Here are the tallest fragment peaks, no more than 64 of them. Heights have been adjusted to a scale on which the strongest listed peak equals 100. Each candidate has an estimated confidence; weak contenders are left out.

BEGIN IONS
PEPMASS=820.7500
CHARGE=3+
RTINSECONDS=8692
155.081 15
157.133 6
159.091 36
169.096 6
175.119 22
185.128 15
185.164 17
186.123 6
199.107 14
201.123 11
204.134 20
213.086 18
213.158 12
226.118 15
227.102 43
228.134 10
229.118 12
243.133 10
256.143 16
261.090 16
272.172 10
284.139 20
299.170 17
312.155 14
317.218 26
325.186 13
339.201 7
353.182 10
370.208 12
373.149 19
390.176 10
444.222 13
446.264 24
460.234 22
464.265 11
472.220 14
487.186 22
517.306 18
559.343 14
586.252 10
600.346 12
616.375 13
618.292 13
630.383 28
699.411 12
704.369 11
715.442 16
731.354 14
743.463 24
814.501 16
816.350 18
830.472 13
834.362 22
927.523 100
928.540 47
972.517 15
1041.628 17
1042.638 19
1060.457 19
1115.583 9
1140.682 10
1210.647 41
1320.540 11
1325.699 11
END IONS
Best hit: QFNVESEPEMEVINAIALELGK
Match confidence: very strong, 99%
Formula: C108H174N26O37S
Error: +1.1 ppm
Bond coverage: 14 of 21
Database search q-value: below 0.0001
Organism: Ruegeria pomeroyi
Neutral mass: 2459.228 Da
What each peak is:
928.540: y9+
630.383: y6+
317.218: y3+
446.264: y4+
743.463: y7+
834.362: b7+
487.186: internal EPEM
204.134: y2+
1042.638: y10+ iso1
1060.457: b9+
373.149: b3-NH3+
816.350: b7-H2O+
299.170: internal INA
1041.628: y10+
814.501: y8+
472.220: b4-NH3+
559.343: y5+
618.292: b5+
370.208: internal NAIA
1320.540: b11+
390.176: b3+
586.252: internal PEMEV
186.123: y2-H2O+

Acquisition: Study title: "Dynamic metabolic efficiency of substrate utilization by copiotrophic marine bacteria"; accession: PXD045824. Organisms in this study: Alteromonas macleodii and Ruegeria pomeroyi DSS-3. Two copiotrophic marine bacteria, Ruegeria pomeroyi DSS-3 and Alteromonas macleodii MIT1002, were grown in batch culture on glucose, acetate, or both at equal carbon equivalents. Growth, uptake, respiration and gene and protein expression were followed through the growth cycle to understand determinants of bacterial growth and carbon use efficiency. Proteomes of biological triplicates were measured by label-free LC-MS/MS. Sample details: strain: DSS-3; material: cells; medium: glucose + acetate. Enzyme used for proteolysis: trypsin. MS instrument: Orbitrap Fusion.